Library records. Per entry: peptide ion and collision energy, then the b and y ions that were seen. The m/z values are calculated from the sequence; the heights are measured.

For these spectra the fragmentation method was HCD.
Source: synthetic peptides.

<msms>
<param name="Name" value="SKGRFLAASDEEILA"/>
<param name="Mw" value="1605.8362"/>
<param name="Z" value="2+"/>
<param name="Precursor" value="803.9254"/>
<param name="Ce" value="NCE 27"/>
<productMz>203.139 216.134 316.223 416.245 429.257 445.266 459.761 517.275 576.325 581.796 646.318 667.851 702.859 759.402 760.446 776.367 831.484 918.516 1033.542 1162.585 1291.628 1391.717 1404.712</productMz>
<h>119 21 20 6 9 5 4 62 9 112 953 7 999 462 62 4 73 23 39 29 163 15 96</h>
<assignment>"y2" "b2" "y3" "b8^2" "b4" "y4" "b9^2" "b10^2" "b5" "b11^2" "b12^2" "y12^2" "b13^2" "b14^2" "b7" "y7" "b8" "b9" "b10" "b11" "b12" "y13" "b13"</assignment>
</msms>

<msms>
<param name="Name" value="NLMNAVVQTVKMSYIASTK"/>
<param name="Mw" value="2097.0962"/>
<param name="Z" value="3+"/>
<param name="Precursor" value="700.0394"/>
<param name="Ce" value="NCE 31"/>
<productMz>147.113 228.134 248.160 335.193 359.175 406.230 514.776 519.314 544.255 614.834 643.323 665.354 678.863 682.377 728.397 769.409 777.932 813.450 870.472 900.450 935.992 992.534 1028.544 1127.613 1228.661 1356.719 1455.788</productMz>
<h>125 704 97 160 272 138 45 60 48 47 36 49 140 57 361 126 274 374 740 193 999 43 226 96 151 156 132</h>
<assignment>"y1" "b2" "y2" "y3" "b3" "y4" "y9^2" "y5" "b5" "y11^2" "b6" "b12^2" "y12^2" "y6" "y13^2" "y7" "y14^2" "y15^2" "y16^2" "y8" "y17^2" "y18^2" "y9" "y10" "y11" "y12" "y13"</assignment>
</msms>

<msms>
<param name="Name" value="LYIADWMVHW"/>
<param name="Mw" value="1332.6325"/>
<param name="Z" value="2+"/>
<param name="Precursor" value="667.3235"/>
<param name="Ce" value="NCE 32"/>
<productMz>205.097 277.155 342.156 390.239 441.224 572.265 758.344 873.371 944.408 1057.492</productMz>
<h>126 999 949 67 174 102 199 307 651 518</h>
<assignment>"y1" "b2" "y2" "b3" "y3" "y4" "y5" "y6" "y7" "y8"</assignment>
</msms>

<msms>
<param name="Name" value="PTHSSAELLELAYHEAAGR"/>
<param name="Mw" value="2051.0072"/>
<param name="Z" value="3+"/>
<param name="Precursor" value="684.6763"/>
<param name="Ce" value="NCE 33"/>
<productMz>175.119 199.108 232.140 252.132 303.178 320.662 336.167 355.659 374.215 402.193 412.201 423.199 437.712 468.743 494.254 503.257 533.264 558.775 581.268 589.806 615.317 640.316 671.859 710.310 736.381 771.899 803.379 815.415 823.394 858.931 874.417 875.426 927.461 936.479 987.501 1065.521 1116.543 1229.627 1249.642 1342.711</productMz>
<h>190 180 47 100 93 529 114 67 416 371 189 66 212 171 289 698 318 104 54 63 160 999 129 259 142 82 828 197 450 398 863 365 253 256 387 274 402 195 87 65</h>
<assignment>"y1" "b2" "y2" "y5^2" "y3" "y6^2" "b3" "b7^2" "y4" "y7^2" "b8^2" "b4" "y8^2" "b9^2" "y9^2" "y5" "b10^2" "y10^2" "b6" "b11^2" "y11^2" "y6" "y12^2" "b7" "y13^2" "y14^2" "y7" "y15^2" "b8" "y16^2" "y8" "b16^2" "y17^2" "b9" "y9" "b10" "y10" "y11" "b12" "y12"</assignment>
</msms>

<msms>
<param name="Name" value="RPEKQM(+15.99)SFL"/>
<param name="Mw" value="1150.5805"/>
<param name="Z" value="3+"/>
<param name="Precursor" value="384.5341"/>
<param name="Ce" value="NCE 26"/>
<productMz>132.102 254.161 279.170 383.204 385.199 393.700 437.216 510.750 639.357 786.393</productMz>
<h>999 340 99 205 204 193 443 323 348 100</h>
<assignment>"y1" "b2" "y2" "b3" "y6^2" "b6^2" "b7^2" "b8^2" "b5" "b6"</assignment>
</msms>

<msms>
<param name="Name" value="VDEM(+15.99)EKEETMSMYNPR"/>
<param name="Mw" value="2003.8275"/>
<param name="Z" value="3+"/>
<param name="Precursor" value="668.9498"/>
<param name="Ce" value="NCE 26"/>
<productMz>175.119 215.103 272.172 344.145 386.215 549.278 554.229 663.265 680.318 767.350 831.352 895.873 898.391 953.387</productMz>
<h>93 348 219 95 284 793 93 260 324 999 287 609 224 754</h>
<assignment>"y1" "b2" "y2" "b3" "y3" "y4" "b9^2" "b11^2" "y5" "y6" "y13^2" "y14^2" "y7" "y15^2"</assignment>
</msms>

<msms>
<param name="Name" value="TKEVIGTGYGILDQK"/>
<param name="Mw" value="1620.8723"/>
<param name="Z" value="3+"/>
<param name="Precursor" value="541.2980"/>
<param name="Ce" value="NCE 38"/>
<productMz>147.113 230.150 275.171 359.193 390.198 458.261 503.282 571.345 616.366 628.366 673.388 729.414 786.436 836.451 893.473 1006.520 1051.542</productMz>
<h>210 227 762 189 678 269 997 118 228 98 999 34 122 148 155 45 20</h>
<assignment>"y1" "b2" "y2" "b3" "y3" "b4" "y4" "b5" "y5" "b6" "y6" "b7" "b8" "y7" "y8" "b10" "y10"</assignment>
</msms>

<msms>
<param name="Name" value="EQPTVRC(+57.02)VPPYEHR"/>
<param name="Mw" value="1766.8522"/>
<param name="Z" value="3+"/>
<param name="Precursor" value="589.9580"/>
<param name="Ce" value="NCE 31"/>
<productMz>175.119 258.108 312.178 351.172 399.698 604.284 607.298 656.833 701.337 707.356 755.883 798.389 970.477</productMz>
<h>71 68 83 18 211 19 14 11 206 39 999 294 15</h>
<assignment>"y1" "b2" "y2" "y5^2" "y6^2" "y4" "y9^2" "y10^2" "y5" "y11^2" "y12^2" "y6" "b8"</assignment>
</msms>

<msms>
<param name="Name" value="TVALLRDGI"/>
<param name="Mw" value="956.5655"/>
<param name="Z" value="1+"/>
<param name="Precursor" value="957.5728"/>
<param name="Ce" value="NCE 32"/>
<productMz>201.123 272.160 385.245 573.336 654.430 769.457</productMz>
<h>235 999 635 193 615 772</h>
<assignment>"b2" "b3" "b4" "y5" "b6" "b7"</assignment>
</msms>

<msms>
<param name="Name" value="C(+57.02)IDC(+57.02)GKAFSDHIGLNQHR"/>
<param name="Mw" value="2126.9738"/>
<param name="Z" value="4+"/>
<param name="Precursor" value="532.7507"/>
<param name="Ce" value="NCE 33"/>
<productMz>175.119 274.122 312.178 362.696 389.149 419.238 440.236 487.768 527.274 545.281 554.279 580.618 588.797 662.331 667.363 697.850 724.385 790.408 837.469 870.423</productMz>
<h>267 128 115 108 43 127 124 142 196 56 191 590 150 230 152 288 999 234 194 149</h>
<assignment>"y1" "b2" "y2" "y6^2" "b3" "y7^2" "y3" "y8^2" "y14^3" "y9^2" "y4" "y15^3" "y10^2" "y11^2" "y5" "y12^2" "y6" "y14^2" "y7" "y15^2"</assignment>
</msms>

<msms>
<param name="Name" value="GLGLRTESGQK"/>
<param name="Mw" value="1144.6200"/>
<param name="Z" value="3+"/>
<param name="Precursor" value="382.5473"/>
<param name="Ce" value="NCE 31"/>
<productMz>147.113 171.113 275.171 332.193 403.212 419.225 459.754 488.265 649.315</productMz>
<h>157 125 11 22 7 67 40 999 14</h>
<assignment>"y1" "b2" "y2" "y3" "y7^2" "y4" "y8^2" "y9^2" "y6"</assignment>
</msms>

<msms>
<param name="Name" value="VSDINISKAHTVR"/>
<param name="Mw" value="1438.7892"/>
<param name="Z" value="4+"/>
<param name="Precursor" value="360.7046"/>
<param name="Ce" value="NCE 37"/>
<productMz>175.119 187.108 256.651 274.187 292.169 302.135 356.217 375.235 380.228 399.733 415.219 456.275 512.294 513.296 529.262 583.331 633.346 711.426 798.458 911.542 1025.585</productMz>
<h>426 59 130 140 71 72 137 407 12 363 4 88 639 206 4 999 3 265 733 65 35</h>
<assignment>"y1" "b2" "y4^2" "y2" "y5^2" "b3" "y6^2" "y3" "y10^3" "y7^2" "b4" "y8^2" "y4" "y9^2" "b5" "y5" "b12^2" "y6" "y7" "y8" "y9"</assignment>
</msms>

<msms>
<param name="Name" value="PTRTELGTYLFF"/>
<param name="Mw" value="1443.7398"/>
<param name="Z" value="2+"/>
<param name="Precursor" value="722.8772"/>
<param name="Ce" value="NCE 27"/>
<productMz>166.086 199.108 313.155 349.695 355.209 378.206 426.239 428.730 456.257 510.261 566.803 585.299 589.302 640.338 698.383 755.405 856.452 860.455 1019.516 1132.600 1246.647 1279.668 1347.694</productMz>
<h>154 10 880 6 38 31 48 132 13 871 524 89 18 135 132 52 266 6 640 999 7 79 7</h>
<assignment>"y1" "b2" "y2" "b6^2" "b3" "b7^2" "y3" "b8^2" "b4" "b9^2" "b10^2" "b5" "y4" "b11^2" "b6" "b7" "b8" "y7" "b9" "b10" "y10" "b11" "y11"</assignment>
</msms>

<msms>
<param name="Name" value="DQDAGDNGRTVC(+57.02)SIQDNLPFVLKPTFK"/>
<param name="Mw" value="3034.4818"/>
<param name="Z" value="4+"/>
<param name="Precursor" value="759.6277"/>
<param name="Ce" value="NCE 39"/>
<productMz>147.113 244.093 294.181 327.204 359.120 395.229 416.768 430.157 490.302 492.282 538.829 620.377 733.461 832.529 979.598 1030.418 1076.650 1129.487 1489.634</productMz>
<h>141 658 219 23 354 81 20 18 23 999 102 195 169 119 102 23 335 24 45</h>
<assignment>"y1" "b2" "y2" "y8^3" "b3" "y3" "y7^2" "b4" "y8^2" "y4" "y9^2" "y5" "y6" "y7" "y8" "b10" "y9" "b11" "b14"</assignment>
</msms>